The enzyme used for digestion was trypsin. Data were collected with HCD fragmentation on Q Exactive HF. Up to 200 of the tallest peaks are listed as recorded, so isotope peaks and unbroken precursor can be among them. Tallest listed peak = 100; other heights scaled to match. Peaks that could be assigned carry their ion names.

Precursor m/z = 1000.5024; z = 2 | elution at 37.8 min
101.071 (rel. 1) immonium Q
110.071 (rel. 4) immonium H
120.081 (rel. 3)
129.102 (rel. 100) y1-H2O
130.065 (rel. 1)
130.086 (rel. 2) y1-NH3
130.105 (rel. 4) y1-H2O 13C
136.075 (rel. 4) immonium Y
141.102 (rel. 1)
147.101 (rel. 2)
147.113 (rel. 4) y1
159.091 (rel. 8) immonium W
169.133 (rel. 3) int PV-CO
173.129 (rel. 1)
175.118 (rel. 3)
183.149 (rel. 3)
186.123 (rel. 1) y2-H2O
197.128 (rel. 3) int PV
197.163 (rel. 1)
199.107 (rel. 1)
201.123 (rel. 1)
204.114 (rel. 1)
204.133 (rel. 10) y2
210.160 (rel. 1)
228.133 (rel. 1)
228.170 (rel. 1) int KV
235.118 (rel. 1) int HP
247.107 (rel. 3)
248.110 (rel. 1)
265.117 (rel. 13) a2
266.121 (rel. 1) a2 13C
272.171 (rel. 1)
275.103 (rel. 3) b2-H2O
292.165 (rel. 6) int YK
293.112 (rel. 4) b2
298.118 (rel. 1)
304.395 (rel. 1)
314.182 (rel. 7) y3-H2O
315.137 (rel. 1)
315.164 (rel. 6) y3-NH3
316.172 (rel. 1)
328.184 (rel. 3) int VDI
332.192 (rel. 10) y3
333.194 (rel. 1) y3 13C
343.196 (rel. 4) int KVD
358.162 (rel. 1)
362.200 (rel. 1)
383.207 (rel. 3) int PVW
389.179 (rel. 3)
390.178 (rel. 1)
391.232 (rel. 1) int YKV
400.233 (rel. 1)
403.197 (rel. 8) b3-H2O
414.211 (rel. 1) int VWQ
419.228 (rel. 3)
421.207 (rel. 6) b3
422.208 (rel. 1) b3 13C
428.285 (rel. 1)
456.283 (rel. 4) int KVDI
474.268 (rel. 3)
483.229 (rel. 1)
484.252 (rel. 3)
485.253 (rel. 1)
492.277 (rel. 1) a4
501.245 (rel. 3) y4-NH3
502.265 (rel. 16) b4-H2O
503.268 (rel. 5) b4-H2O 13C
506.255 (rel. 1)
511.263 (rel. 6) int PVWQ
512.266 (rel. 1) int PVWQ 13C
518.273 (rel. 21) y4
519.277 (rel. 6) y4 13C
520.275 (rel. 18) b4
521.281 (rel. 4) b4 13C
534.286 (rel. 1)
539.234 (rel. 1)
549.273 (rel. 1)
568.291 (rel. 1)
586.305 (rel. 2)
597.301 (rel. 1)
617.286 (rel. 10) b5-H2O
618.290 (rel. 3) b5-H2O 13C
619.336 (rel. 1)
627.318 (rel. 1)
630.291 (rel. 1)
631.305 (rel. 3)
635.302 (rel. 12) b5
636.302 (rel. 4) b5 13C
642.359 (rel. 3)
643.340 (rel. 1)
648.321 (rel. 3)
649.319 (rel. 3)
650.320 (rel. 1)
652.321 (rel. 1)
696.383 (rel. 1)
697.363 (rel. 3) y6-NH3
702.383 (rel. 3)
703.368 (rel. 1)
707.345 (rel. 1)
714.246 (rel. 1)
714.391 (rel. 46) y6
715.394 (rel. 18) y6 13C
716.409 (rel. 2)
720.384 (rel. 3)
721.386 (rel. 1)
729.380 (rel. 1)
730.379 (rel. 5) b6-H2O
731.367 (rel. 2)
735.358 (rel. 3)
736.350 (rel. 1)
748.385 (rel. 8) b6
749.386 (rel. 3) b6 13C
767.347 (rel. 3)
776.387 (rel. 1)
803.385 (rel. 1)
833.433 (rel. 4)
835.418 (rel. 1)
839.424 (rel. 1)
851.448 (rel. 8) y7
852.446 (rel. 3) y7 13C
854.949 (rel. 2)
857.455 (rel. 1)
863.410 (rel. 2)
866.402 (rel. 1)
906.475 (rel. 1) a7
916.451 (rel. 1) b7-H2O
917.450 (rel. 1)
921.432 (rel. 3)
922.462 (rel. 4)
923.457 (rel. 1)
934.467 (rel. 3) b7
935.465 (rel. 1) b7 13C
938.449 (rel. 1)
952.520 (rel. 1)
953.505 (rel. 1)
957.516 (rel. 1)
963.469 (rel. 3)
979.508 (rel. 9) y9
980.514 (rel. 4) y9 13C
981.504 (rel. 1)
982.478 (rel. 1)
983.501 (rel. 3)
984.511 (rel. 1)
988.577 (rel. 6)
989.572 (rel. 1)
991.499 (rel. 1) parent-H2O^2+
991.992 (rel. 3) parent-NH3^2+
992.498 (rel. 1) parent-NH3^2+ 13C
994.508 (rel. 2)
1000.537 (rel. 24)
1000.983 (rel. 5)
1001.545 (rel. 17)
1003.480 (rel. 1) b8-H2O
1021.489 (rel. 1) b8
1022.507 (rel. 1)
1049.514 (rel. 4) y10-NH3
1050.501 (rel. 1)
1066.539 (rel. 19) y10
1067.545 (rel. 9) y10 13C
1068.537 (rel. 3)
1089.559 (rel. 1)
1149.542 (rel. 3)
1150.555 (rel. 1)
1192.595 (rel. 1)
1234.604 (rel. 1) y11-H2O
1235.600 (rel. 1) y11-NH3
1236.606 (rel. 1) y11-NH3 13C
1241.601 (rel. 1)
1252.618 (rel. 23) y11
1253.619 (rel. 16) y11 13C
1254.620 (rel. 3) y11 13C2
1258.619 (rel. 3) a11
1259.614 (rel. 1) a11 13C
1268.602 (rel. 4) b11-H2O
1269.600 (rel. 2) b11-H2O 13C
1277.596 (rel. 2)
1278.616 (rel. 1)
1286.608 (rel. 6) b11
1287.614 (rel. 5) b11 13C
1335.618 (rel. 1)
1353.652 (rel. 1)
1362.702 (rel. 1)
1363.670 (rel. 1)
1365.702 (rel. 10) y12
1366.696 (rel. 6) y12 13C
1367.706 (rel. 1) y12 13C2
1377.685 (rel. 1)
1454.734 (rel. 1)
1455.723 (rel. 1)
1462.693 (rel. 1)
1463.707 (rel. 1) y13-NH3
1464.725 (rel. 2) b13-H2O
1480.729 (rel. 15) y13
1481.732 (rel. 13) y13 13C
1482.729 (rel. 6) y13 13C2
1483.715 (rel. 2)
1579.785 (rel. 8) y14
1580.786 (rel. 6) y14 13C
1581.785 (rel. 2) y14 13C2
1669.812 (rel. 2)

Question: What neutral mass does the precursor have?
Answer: Evaluating 2 × (m/z − 1.00728) gives 1998.990 Da.

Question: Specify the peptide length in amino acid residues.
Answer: Length: 17 residues.

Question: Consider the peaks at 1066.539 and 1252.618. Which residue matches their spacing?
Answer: Observed 186.079, residue mass 186.079, matched to tryptophan (W).

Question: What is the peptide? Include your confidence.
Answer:
1. EYKVDIWSGAHPVWQGK - almost certain

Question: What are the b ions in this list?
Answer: b2, b3, b4, b5, b6, b7, b8 and b11.

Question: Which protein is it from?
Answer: Large ribosomal subunit protein bL31c (PCOR1329_LOCUS4491, A0ABN9PS52, Prorocentrum cordatum), residues 118 to 134.